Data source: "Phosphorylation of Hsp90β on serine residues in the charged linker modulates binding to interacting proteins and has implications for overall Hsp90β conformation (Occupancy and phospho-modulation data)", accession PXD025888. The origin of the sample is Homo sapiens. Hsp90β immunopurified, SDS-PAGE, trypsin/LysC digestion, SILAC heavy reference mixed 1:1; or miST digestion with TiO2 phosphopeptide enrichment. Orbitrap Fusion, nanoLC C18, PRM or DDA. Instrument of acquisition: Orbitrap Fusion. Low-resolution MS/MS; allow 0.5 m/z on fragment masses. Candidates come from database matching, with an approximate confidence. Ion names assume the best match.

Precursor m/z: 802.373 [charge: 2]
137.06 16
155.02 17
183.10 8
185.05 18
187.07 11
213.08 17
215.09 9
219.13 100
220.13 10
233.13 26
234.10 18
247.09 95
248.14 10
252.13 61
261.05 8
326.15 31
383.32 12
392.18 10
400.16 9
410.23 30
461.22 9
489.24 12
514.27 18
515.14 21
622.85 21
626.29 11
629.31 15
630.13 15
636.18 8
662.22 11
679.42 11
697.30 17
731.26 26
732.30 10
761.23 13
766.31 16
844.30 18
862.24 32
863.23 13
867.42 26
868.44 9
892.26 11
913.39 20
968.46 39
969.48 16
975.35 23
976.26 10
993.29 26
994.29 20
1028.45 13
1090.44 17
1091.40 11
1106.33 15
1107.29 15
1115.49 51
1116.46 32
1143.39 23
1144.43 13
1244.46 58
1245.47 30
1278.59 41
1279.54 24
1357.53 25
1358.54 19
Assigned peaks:
y1-H2O: 137.06
y1: 155.02
a2: 219.13
b2: 247.09
y2: 252.13
y3: 383.32
b4: 461.22
y4: 514.27
y10++: 622.85
y5: 629.31
y11++: 679.42
y6: 766.31
y7: 913.39
b8: 975.35
b8 isotope: 976.26
y8: 1028.45
b9: 1090.44
b9 isotope: 1091.40
y9: 1143.39
y9 isotope: 1144.43
y10: 1244.46
y10 isotope: 1245.47
y11: 1357.53
y11 isotope: 1358.54
Suggested sequence: VFITDDFHDMMPK(+8.01)
Confidence in the match: firm, 99%
Alternatives: none close
Calculated monoisotopic mass: 1602.7302 Da; Intensity explained: 47%; Bonds covered: 11 of 12; Protein: Endoplasmin (HSP90B1, P14625); Protein positions: 416-428; Protein's organism: Homo sapiens; Neutral mass: 1602.731 Da